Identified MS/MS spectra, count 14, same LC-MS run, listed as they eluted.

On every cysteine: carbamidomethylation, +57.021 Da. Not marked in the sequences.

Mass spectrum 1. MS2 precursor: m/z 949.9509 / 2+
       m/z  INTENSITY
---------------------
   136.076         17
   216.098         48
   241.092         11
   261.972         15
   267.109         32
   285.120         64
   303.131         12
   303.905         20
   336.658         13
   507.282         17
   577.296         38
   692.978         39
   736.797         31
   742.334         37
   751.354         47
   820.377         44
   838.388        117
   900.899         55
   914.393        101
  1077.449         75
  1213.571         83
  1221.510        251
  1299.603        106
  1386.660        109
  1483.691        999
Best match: NTSLPSSSSSLSSSSNTQK
Certainty: high
Runners-up: none in contention
PTMs: none | Molecular formula: C74H127N23O35
Fragment ions: 216.098 b2 | 285.120 b3-H2O | 303.131 b3 | 577.296 y5 | 742.334 y15^2 | 751.354 y7 | 820.377 y8-H2O | 838.388 y8 | 1299.603 y13 | 1386.660 y14 | 1483.691 y15

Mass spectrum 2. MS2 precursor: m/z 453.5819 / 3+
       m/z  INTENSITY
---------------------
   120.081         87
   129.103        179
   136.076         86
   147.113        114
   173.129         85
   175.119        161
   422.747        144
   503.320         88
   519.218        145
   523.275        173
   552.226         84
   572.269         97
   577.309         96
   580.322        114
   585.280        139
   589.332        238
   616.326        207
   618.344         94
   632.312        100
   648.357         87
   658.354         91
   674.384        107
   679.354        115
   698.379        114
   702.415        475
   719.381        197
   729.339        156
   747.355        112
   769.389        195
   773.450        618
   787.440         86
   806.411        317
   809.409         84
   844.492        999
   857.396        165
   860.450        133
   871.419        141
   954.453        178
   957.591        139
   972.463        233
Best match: NADTLAALNKAEK
Certainty: very high
Runners-up: none in contention
PTMs: none | Molecular formula: C57H99N17O21
Fragment ions: 129.103 y1-H2O | 147.113 y1 | 422.747 y8^2 | 589.332 y5 | 702.415 y6 | 773.450 y7 | 844.492 y8 | 957.591 y9

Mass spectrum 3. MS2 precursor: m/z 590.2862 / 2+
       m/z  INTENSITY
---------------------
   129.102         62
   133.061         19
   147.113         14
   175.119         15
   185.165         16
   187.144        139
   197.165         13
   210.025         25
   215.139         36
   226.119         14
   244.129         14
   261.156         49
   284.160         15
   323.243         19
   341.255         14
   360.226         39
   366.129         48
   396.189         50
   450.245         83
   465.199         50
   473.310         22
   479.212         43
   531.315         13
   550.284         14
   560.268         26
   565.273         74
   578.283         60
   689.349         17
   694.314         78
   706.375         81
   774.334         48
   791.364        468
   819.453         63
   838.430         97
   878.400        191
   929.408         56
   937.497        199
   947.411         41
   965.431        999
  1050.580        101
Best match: TLSSPEDQFR
Certainty: very high
Runners-up: none in contention
PTMs: none | Molecular formula: C50H78N14O19
Fragment ions: 175.119 y1 | 187.144 a2 | 215.139 b2 | 284.160 b3-H2O | 396.189 y6^2 | 450.245 y3 | 565.273 y4 | 694.314 y5 | 791.364 y6 | 878.400 y7 | 965.431 y8
Likely also present: KLVSYDIVNK [z=2] - 147.113 y1 | 261.156 y2 | 341.255 b3 | 360.226 y3 | 473.310 y4 | 706.375 b6 | 838.430 y7 | 937.497 y8 | 1050.580 y9

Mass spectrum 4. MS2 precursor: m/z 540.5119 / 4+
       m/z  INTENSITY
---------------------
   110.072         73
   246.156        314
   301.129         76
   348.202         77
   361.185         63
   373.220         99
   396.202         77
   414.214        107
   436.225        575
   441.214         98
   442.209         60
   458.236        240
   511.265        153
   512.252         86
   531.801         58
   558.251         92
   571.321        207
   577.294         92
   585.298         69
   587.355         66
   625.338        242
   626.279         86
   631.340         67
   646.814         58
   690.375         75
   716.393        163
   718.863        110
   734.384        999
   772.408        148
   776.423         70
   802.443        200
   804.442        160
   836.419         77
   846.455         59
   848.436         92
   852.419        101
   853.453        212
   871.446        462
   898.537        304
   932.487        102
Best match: GPDWSGLHQTGNHFLAHER
Certainty: high
Runners-up: none in contention
PTMs: none | Molecular formula: C95H135N31O28
Fragment ions: 110.072 imm. H | 441.214 y3 | 512.252 y4 | 625.338 y5 | 646.814 y11-NH3^2 | 772.408 y6 | 852.419 y15^2

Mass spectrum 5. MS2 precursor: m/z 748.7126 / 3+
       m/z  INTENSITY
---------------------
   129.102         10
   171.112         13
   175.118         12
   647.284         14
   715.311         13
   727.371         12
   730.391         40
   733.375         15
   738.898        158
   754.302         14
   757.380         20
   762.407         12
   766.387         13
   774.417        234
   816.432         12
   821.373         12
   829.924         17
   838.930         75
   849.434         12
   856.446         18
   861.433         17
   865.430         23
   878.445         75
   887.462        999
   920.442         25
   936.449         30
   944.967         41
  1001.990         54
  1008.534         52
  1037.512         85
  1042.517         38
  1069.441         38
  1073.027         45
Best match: VAANDPEAPTNRPAIFLYER
Certainty: very high
Runners-up: none in contention
PTMs: none | Molecular formula: C100H154N28O31
Fragment ions: 171.112 b2 | 175.118 y1 | 727.371 y5 | 730.391 y12-NH3^2 | 738.898 y12^2 | 774.417 y13^2 | 829.924 y14-H2O^2 | 838.930 y14^2 | 878.445 y15-H2O^2 | 887.462 y15^2 | 936.449 y16-NH3^2 | 944.967 y16^2 | 1001.990 y17^2 | 1008.534 y8 | 1037.512 y18^2 | 1073.027 y19^2

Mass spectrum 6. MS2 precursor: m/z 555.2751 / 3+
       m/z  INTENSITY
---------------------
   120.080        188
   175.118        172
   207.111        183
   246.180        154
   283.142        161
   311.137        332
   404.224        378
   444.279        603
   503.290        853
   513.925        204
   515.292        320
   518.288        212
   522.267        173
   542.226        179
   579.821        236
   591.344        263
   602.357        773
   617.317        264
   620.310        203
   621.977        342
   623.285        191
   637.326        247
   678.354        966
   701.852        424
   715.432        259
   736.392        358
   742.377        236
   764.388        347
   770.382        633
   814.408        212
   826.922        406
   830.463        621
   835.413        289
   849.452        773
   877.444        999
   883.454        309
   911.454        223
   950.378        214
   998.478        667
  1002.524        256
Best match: SFSGNGANVDIVVASAR
Certainty: high
Runners-up: none in contention
PTMs: none | Molecular formula: C70H114N22O25
Fragment ions: 120.080 imm. F | 175.118 y1 | 207.111 a2 | 404.224 y4 | 503.290 y5 | 602.357 y6 | 715.432 y7 | 830.463 y8

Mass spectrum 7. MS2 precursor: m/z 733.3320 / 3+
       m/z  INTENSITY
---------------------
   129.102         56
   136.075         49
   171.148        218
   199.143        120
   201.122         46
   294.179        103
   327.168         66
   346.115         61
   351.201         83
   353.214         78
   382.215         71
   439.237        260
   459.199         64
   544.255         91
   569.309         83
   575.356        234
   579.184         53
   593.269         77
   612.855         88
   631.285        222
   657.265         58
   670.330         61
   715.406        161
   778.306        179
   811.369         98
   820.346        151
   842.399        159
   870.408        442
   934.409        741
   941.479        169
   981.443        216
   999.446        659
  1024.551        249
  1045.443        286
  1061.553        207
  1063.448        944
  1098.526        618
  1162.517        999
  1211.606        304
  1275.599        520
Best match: VVESYGCQLVEGVM[+15.9949]SHEMK
Certainty: high
Runners-up: none in contention
PTMs: oxidation on M14 | Molecular formula: C92H148N24O32S3
Fragment ions: 129.102 y1-H2O | 136.075 imm. Y | 171.148 a2 | 199.143 b2 | 346.115 internal-GCQ | 459.199 y8-NH3^2 | 544.255 y4 | 631.285 y5 | 870.408 y8-CH4SO | 934.409 y8 | 999.446 y9-CH4SO | 1045.443 y9-H2O | 1063.448 y9 | 1098.526 y10-CH4SO | 1162.517 y10 | 1211.606 y11-CH4SO | 1275.599 y11

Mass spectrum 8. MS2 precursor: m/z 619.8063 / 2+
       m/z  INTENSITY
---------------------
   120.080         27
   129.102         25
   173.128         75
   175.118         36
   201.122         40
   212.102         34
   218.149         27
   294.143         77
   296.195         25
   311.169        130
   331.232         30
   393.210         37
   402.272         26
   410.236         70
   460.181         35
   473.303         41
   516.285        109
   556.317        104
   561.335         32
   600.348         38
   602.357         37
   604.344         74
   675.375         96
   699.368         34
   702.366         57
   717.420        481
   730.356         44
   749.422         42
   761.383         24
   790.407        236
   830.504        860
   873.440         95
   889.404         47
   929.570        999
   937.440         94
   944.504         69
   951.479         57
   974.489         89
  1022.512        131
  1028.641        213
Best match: SLTM[+15.9949]DAMAALAK
Certainty: very high
Runners-up: none in contention
PTMs: oxidation on M4 | Molecular formula: C51H91N13O18S2
Fragment ions: 129.102 y1-H2O | 173.128 a2 | 201.122 b2 | 218.149 y2 | 331.232 y3 | 402.272 y4 | 473.303 y5 | 604.344 y6 | 675.375 y7 | 790.407 y8 | 873.440 y9-CH4SO | 937.440 y9 | 974.489 y10-CH4SO
Likely also present: NPVVIVGSSVLR [z=2] - 175.118 y1 | 212.102 b2 | 311.169 b3 | 410.236 b4 | 561.335 y5 | 717.420 y7 | 830.504 y8 | 929.570 y9 | 1028.641 y10

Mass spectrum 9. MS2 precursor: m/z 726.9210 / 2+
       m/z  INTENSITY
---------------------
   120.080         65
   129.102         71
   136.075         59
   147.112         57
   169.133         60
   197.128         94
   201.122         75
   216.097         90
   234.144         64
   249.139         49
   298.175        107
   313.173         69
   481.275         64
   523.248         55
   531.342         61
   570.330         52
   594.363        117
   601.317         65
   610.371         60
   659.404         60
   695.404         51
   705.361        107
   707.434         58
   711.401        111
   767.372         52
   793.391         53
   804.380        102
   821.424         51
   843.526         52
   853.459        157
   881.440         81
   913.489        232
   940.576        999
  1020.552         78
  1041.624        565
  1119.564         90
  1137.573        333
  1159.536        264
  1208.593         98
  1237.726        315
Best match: SQPVTPALQALLSK
Certainty: very high
Runners-up: none in contention
PTMs: none | Molecular formula: C65H113N17O20
Fragment ions: 129.102 y1-H2O | 147.112 y1 | 216.097 b2 | 234.144 y2 | 298.175 internal-PVT | 481.275 internal-PALQA | 531.342 y5 | 610.371 y12-H2O^2 | 659.404 y6 | 843.526 y8 | 940.576 y9 | 1041.624 y10

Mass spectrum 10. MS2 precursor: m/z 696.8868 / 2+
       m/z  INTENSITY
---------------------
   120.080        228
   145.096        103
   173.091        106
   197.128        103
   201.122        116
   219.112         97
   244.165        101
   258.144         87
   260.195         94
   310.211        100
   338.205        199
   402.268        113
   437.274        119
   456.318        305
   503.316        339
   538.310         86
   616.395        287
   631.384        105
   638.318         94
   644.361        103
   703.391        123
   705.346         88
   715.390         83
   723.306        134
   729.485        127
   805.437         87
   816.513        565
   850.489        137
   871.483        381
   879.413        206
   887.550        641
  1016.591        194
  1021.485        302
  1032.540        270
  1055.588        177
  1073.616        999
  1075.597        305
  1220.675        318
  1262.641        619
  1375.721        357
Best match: TAFGEASLLTLAAK
Certainty: very high
Runners-up: none in contention
PTMs: none | Molecular formula: C63H105N15O20
Fragment ions: 120.080 imm. F | 145.096 a2 | 173.091 b2 | 201.122 y2-NH3 | 219.112 internal-AF | 402.268 y4 | 503.316 y5 | 616.395 y6 | 729.485 y7 | 816.513 y8 | 887.550 y9 | 1016.591 y10 | 1055.588 y11-H2O | 1073.616 y11 | 1220.675 y12

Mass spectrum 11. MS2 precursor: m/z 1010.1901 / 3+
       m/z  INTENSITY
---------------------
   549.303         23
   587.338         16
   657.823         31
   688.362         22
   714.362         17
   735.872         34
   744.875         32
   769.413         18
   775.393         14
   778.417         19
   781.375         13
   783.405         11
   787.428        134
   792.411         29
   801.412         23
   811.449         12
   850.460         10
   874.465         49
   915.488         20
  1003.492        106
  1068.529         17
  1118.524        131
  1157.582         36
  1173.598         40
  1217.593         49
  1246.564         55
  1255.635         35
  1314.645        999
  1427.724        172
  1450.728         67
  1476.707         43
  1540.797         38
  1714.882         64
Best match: KPEVSFVKEEVESILPVDESAEAEVIR
Certainty: high
Runners-up: none in contention
PTMs: none | Molecular formula: C134H218N32O47
Fragment ions: 587.338 y5 | 657.823 y12^2 | 688.362 b6 | 714.362 y13^2 | 735.872 b13-H2O^2 | 744.875 b13^2 | 769.413 b7-H2O | 787.428 b7 | 792.411 b14-H2O^2 | 801.412 b14^2 | 874.465 y8 | 1003.492 y9 | 1118.524 y10 | 1173.598 b10 | 1217.593 y11 | 1255.635 b11-NH3 | 1314.645 y12 | 1427.724 y13 | 1450.728 y26^2 | 1540.797 y14 | 1714.882 b15

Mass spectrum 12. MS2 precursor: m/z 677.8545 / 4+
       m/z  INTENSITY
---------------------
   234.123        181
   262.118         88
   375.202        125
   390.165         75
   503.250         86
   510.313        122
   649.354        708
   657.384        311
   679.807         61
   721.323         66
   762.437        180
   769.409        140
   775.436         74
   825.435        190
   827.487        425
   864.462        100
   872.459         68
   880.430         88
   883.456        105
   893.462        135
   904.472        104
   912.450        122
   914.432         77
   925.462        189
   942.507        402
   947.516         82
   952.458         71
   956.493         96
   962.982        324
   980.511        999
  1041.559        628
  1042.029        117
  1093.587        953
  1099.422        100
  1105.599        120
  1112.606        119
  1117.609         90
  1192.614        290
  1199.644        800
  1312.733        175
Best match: GAAEGAGLGNNFLSHISAVDGIFHVVR
Certainty: high
Runners-up: none in contention
PTMs: none | Molecular formula: C120H186N36O36
Fragment ions: 375.202 internal-NFL | 510.313 y4 | 657.384 y5 | 827.487 y7 | 942.507 y8 | 947.516 y17-NH3^2 | 1041.559 y19^2 | 1112.606 y10 | 1117.609 y21-H2O^2 | 1199.644 y11 | 1312.733 y12

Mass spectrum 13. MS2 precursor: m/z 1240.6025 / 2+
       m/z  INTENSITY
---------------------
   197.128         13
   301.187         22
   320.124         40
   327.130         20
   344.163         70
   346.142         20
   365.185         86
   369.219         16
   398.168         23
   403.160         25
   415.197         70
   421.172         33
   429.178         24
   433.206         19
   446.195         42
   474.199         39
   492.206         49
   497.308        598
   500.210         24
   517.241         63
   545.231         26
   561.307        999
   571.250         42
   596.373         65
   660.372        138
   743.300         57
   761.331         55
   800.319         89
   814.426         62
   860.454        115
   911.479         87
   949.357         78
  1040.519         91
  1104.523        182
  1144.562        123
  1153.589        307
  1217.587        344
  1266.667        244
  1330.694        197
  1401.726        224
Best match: FGDTAANTGMLALLEDAEVPVM[+15.9949]AK
Certainty: high
Runners-up: none in contention
PTMs: oxidation on M22 | Molecular formula: C107H174N26O37S2
Fragment ions: 197.128 internal-VP | 301.187 y3-CH4SO | 320.124 b3 | 344.163 internal-PVM[+15.9949] | 365.185 y3 | 403.160 b4-H2O | 415.197 internal-PVM[+15.9949]A | 421.172 b4 | 474.199 b5-H2O | 492.206 b5 | 497.308 y5-CH4SO | 545.231 b6-H2O | 561.307 y5 | 596.373 y6-CH4SO | 660.372 y6 | 814.426 y15-H2O^2 | 860.454 y8 | 911.479 y9-CH4SO | 1040.519 y10-CH4SO | 1104.523 y10 | 1330.694 y12 | 1401.726 y13

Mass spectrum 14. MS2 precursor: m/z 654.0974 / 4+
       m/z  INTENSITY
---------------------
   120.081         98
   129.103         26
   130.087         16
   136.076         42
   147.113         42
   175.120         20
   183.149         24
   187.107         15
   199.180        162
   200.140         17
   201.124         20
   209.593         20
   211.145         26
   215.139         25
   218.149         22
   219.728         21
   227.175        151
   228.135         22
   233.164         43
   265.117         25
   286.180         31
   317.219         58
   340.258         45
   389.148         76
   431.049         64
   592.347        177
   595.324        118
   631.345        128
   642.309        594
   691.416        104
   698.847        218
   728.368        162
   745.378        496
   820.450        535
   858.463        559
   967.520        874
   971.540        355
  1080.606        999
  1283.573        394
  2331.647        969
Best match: HKETVVSNLCDLFVLLNNAEGLK
Certainty: high
Runners-up: none in contention
PTMs: only the fixed ones | Molecular formula: C115H189N31O36S
Fragment ions: 120.081 imm. F | 129.103 y1-H2O | 130.087 y1-NH3 | 147.113 y1 | 317.219 y3 | 389.148 internal-LCD | 595.324 b5 | 631.345 y6 | 642.309 b11^2 | 698.847 b12^2 | 728.368 y7-NH3 | 745.378 y7 | 858.463 y8 | 971.540 y9

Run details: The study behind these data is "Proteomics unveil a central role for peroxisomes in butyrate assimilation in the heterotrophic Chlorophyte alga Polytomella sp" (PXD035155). In terms of species, the sample is from Polytomella sp. SAG 198.80. Sample details: strain: SAG 198.80; material: cells; medium: HAP medium with acetate (1 gC/L); time: exponential growth phase. Protease: trypsin. Data were collected on Q Exactive HF.